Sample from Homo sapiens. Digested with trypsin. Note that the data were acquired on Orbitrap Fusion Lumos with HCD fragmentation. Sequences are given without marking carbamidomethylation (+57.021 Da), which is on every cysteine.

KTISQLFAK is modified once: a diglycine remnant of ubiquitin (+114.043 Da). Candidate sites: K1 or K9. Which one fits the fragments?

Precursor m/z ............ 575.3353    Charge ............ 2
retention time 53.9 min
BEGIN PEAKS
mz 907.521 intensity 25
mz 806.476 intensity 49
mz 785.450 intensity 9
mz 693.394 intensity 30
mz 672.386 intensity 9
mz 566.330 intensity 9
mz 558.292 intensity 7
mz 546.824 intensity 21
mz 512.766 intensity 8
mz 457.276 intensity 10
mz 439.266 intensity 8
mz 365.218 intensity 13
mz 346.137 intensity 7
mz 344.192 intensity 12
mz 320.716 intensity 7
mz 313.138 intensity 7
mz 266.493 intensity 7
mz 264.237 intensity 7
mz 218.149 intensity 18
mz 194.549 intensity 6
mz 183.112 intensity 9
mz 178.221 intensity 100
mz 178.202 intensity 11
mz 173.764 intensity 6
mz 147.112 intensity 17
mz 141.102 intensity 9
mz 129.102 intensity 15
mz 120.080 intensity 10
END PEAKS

ion(s): y6 at 693.394, y7 at 806.476 and y8 at 907.521 | fits: K1 | does not fit: K9. Site assignment: K1 (K(gg)TISQLFAK).

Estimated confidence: 99%
Fragment ions:
120.080: immonium F
129.102: y1-H2O
147.112: y1
218.149: y2
344.192: b2
365.218: y3
439.266: b3-H2O
457.276: b3
566.330: precursor-H2O++
693.394: y6
785.450: b6
806.476: y7
907.521: y8